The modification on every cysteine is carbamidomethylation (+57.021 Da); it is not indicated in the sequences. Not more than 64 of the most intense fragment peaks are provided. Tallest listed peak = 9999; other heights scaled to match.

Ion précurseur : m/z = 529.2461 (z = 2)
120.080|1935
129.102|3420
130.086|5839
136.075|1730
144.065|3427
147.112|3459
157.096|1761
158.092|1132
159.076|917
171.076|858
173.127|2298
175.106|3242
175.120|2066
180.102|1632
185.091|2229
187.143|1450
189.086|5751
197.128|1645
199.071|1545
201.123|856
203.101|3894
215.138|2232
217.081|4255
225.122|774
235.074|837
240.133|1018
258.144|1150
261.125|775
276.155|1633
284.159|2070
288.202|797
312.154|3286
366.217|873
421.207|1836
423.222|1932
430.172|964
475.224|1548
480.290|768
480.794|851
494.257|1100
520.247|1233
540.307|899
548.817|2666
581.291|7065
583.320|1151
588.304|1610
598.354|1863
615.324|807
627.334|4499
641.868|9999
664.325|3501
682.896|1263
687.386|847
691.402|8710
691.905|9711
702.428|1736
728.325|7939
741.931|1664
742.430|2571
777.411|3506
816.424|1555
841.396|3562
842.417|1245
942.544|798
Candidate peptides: {"DTLM[Oxidation]SAFEK": 0.99}
Theoretical neutral mass: 1056.4798 Da
Precursor mass error: -2.0 ppm
Bond coverage: 7 of 8
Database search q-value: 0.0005
Source protein: Pre-mRNA-processing factor 6 (prp-6, Q9GRZ2)
Residues the ladder does not order: D1-T2
Annotated peaks: 147.11 [y1], 276.16 [y2], 423.22 [y3], 494.26 [y4], 581.29 [y5], 728.33 [y6], 421.21 [y7 2+], 217.08 [b2], 129.10 [y1-H2O], 130.09 [y1-NH3], 258.14 [y2-H2O], 664.33 [y6-CH4SO], 777.41 [y7-CH4SO], 199.07 [b2-H2O], 312.15 [b3-H2O], 189.09 [a2], 120.08 [immonium F]

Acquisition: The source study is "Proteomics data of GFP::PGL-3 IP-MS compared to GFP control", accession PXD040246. The sample comes from Caenorhabditis elegans. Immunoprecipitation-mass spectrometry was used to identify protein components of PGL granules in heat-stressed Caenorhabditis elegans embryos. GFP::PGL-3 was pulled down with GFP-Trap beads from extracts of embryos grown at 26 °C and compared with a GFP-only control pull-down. Experimental condition: material: embryos; treatment: heat stress (26 °C); extract: GFP-Trap immunoprecipitation. enzyme=trypsin. Tandem mass spectra were obtained on Orbitrap Exploris 480 by means of HCD fragmentation.